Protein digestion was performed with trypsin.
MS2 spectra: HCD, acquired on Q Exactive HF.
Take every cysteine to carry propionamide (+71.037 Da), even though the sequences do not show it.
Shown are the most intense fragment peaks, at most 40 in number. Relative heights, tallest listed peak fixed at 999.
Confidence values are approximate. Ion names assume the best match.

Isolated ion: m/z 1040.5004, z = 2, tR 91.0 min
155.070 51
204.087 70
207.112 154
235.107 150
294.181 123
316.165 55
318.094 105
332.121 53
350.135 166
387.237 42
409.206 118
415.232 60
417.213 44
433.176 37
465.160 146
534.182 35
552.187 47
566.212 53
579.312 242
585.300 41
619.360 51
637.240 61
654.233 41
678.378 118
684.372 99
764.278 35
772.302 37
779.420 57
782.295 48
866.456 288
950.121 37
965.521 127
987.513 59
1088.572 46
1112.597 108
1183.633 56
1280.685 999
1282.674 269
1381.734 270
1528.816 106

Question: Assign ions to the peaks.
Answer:
  207.112 a2
  235.107 b2
  294.181 y2
  316.165 internal PAF
  318.094 internal DDS
  332.121 b3-H2O
  350.135 b3
  409.206 y3
  415.232 internal PAFV
  417.213 internal FTPA
  465.160 b4
  534.182 b5-H2O
  552.187 b5
  579.312 y5
  678.378 y6
  779.420 y7
  782.295 b7-H2O
  866.456 y8
  965.521 y9
  1112.597 y10
  1183.633 y11
  1280.685 y12
  1381.734 y13
  1528.816 y14

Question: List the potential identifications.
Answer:
#1 YADDSFTPAFVSTVGIDFK (almost certain, 99%)

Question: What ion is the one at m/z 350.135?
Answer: It is b3 at m/z 350.135: the first 3 residues (YAD), charge 1+.

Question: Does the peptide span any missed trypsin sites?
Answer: The peptide contains none.